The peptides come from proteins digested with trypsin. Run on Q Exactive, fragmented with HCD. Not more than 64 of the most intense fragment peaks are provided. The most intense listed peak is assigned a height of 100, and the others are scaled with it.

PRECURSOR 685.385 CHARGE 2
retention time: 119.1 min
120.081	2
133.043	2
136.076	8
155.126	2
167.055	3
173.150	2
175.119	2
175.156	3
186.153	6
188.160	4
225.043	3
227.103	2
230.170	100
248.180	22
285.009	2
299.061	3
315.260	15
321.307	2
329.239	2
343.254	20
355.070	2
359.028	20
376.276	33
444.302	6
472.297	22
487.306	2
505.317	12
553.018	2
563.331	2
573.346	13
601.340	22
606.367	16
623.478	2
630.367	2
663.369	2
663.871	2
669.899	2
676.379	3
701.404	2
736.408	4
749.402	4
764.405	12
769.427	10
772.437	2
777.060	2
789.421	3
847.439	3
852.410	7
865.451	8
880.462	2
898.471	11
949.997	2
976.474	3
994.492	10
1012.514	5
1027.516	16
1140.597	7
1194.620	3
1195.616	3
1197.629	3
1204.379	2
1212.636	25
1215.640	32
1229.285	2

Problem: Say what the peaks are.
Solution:
- y1 +K(tmt), 376.276
- y2 +E, 505.317
- y3 +T, 606.367
- y4 +Y, 769.427
- y5 +E, 898.471
- y6 +E, 1027.516
- b1 +(tmt)-L, 343.254
- b2 +E, 472.297
- b3 +E, 601.340
- b4 +Y, 764.405
- b5 +T, 865.451
- b6 +E, 994.492
- y2-H2O, 487.306
- y5-H2O, 880.462
- b5-H2O, 847.439
- b6-H2O, 976.474
- a1, 315.260
- a2, 444.302
- a3, 573.346
- a4, 736.408
- parent-H2O++, 676.379
- imm. Y, 136.076
- cleaved tag, 230.170

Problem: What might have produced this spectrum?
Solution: (tmt)-LEEYTEK(tmt) [confident]

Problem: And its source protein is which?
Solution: Mitochondrial genome maintenance exonuclease 1 (MGME1, Q9BQP7), residues 325 to 331.